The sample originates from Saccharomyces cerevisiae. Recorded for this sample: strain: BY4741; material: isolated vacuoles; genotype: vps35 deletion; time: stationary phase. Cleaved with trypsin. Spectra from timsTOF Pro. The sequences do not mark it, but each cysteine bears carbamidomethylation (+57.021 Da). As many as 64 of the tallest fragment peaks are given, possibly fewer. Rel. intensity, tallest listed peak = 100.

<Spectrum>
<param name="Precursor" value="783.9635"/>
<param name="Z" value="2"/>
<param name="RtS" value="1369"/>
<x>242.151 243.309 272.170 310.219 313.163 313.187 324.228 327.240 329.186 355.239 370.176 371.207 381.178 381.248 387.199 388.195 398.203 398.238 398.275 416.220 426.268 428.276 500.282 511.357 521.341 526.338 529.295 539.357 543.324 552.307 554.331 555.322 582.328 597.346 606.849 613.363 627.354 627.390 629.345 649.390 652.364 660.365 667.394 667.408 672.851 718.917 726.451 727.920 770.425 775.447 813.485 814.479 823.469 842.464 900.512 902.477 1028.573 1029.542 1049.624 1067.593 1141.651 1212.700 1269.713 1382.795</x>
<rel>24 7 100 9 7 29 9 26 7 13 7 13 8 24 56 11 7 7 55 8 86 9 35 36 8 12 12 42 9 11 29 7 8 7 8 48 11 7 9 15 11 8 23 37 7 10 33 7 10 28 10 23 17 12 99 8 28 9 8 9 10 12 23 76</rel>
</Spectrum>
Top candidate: LAIGALQSSLLIDPR [very strong, 99%]
Mods: none
Molecular formula: C70H123N19O21
Explained intensity: 73%
Bond coverage: 12 of 14
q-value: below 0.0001
Protein: Protein AST2 (AST2, P39945)
Protein's organism: Saccharomyces cerevisiae
Neutral mass: 1565.912 Da
Peaks accounted for: y2 (272.17), y8 (900.51), b5 (426.27), y13 (1382.80), y3 (387.20), a5 (398.28), y5 (613.36), b6 (539.36), b7 (667.41), a6 (511.36), y4 (500.28), y6 (726.45), int. ALQ (313.19), precursor-NH3²⁺ (775.45), y9 (1028.57), a4 (327.24), int. LQ (242.15), y12 (1269.71), b9-H2O (823.47), b7-H2O (649.39), b4 (355.24), y11 (1212.70), y14-NH3²⁺ (718.92), y10 (1141.65), y7 (813.49), b6-H2O (521.34), b11-H2O (1049.62), y11²⁺ (606.85), y3-NH3 (370.18), y7-H2O²⁺ (398.24)